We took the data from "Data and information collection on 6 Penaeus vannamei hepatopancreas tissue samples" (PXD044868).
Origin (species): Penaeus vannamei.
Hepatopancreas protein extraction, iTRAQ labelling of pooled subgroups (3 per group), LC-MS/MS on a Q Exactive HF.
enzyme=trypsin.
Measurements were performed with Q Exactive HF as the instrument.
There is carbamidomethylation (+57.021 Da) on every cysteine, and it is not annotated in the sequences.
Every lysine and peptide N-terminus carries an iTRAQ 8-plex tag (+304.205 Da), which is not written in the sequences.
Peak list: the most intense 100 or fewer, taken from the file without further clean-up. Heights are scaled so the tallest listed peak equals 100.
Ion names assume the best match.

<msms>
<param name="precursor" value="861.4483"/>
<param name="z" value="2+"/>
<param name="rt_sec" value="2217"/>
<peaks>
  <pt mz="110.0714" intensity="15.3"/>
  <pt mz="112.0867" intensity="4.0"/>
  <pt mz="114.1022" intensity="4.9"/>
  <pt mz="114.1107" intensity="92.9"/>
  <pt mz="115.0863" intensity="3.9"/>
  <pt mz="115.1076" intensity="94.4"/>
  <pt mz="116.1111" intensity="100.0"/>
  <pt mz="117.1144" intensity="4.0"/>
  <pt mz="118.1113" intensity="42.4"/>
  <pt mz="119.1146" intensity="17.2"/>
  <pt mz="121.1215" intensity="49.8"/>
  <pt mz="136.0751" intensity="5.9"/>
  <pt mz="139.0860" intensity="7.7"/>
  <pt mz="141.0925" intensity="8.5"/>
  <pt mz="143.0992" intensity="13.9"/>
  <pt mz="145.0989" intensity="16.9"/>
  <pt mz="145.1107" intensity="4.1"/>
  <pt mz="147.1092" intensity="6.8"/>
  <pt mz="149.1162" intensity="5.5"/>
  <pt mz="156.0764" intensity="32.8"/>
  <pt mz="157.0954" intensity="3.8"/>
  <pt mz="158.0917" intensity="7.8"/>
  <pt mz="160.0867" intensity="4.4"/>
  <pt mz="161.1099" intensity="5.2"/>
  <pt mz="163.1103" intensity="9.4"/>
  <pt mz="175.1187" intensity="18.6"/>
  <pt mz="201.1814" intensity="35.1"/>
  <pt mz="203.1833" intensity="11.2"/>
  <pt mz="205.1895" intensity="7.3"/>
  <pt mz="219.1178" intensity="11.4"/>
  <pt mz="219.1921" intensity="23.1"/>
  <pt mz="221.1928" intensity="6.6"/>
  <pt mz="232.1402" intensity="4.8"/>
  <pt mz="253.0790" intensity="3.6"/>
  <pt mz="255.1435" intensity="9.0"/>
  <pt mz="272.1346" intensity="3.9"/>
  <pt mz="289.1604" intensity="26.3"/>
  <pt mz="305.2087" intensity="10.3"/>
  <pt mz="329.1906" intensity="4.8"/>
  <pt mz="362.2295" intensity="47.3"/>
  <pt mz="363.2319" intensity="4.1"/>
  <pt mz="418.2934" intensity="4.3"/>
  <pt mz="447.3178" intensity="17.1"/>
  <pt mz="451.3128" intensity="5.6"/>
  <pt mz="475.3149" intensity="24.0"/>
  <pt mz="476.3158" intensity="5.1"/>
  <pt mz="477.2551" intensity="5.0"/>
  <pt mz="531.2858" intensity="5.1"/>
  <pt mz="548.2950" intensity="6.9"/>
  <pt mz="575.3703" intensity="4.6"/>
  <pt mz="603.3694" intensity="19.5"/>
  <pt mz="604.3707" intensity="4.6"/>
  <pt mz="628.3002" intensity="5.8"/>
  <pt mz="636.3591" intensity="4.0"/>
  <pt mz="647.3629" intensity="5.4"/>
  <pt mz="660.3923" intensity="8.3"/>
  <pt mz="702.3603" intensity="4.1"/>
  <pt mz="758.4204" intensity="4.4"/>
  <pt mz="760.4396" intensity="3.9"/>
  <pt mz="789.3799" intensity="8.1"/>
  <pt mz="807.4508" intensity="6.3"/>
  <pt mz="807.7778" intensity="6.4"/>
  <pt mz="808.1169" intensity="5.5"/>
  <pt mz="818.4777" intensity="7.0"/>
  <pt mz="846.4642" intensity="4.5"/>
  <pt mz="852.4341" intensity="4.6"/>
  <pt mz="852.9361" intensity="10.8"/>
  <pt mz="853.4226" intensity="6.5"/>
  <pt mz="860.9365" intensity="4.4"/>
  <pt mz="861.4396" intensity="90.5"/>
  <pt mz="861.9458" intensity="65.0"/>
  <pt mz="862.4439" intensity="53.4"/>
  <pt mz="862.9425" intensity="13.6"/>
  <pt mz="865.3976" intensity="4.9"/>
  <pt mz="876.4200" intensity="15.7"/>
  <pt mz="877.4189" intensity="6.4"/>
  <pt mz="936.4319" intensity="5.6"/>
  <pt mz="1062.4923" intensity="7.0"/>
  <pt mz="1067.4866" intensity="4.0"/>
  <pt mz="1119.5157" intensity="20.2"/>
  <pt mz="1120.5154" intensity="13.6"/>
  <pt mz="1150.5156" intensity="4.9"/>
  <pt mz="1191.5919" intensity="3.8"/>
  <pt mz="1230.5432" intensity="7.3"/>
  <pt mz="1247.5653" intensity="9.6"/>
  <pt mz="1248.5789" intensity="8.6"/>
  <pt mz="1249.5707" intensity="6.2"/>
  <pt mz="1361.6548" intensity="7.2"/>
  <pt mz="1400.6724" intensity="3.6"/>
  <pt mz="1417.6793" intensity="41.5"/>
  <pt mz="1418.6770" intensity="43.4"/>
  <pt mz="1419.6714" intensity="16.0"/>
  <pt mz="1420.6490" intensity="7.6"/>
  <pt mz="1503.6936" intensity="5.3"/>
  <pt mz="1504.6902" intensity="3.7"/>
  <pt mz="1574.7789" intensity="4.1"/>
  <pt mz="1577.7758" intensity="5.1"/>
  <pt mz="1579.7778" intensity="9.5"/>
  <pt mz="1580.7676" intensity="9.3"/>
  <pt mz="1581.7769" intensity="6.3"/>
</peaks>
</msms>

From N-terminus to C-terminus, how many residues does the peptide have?
Residue count: 14.

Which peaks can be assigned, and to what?
175.12,y1 +R
232.14,y2 +G
289.16,y3 +G
531.29,y5 +LE
702.36,y7 +GN
789.38,y8 +S
876.42,y9 +S
1062.49,y10 +W
1119.52,y11 +G
1247.57,y12 +Q
362.23,b1 +G
475.31,b2 +L
603.37,b3 +Q
660.39,b4 +G
846.46,b5 +W
1191.59,b9
158.09,y1-NH3
272.13,y3-NH3
628.30,y6-NH3
1230.54,y12-NH3
447.32,a2
575.37,a3
818.48,a5
852.43,parent-H2O²⁺
852.94,parent-NH3²⁺
861.44,parent²⁺
112.09,imm. R-NH3
305.21,cleaved tag
114.10,reporter
114.11,reporter
115.11,reporter
116.11,reporter
117.11,reporter
118.11,reporter
119.11,reporter
121.12,reporter
363.23,b1 13C
476.32,b2 13C
604.37,b3 13C
861.95,parent²⁺ 13C
862.44,parent²⁺ 13C2
862.94,parent²⁺ 13C3
877.42,y9 13C
1120.52,y11 13C
1248.58,y12 13C

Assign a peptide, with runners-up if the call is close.
GLQGWSSGNLEGGR (near certain, 99%)

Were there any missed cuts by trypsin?
Count: 0.

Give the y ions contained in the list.
y1, y2, y3, y5, y7, y8, y9, y10, y11 and y12.

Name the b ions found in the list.
b1, b2, b3, b4, b5 and b9.